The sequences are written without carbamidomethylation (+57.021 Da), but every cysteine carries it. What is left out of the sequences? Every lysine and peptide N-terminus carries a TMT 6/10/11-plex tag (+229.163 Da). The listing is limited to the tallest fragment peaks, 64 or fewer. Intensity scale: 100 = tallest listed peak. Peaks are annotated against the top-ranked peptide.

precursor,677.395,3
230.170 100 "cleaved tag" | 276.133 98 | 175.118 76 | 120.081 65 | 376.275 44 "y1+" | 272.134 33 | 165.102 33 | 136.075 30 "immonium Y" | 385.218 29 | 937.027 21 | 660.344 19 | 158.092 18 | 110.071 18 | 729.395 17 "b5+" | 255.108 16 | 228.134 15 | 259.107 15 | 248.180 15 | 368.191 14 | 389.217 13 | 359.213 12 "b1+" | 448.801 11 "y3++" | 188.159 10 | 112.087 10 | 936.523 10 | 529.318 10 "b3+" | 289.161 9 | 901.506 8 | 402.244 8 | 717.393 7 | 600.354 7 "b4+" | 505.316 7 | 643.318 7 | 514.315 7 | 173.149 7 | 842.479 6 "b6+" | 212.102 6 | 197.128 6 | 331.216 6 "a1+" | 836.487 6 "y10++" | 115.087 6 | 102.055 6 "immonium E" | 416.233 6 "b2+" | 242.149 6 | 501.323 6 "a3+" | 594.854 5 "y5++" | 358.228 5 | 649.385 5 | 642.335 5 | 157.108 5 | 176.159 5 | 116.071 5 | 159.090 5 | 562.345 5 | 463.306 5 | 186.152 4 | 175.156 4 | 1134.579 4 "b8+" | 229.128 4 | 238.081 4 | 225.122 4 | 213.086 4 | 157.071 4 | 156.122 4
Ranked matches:
1) EGLAELYEYKK - 99%
Mods: only the fixed ones | Monoisotopic mass: 2029.1704 Da | Bonds covered: 8 of 10 | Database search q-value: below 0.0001

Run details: Sampled organism(s): Mus musculus. Experimental condition: material: CD4+ T cell blasts; extract: streptavidin affinity purification; mixed: p110δ-AviTag vs control pull-down, unstimulated vs TCR-stimulated. Digestion was done with trypsin. Mass spectrometer: Q Exactive Plus. Fragmentation method: HCD.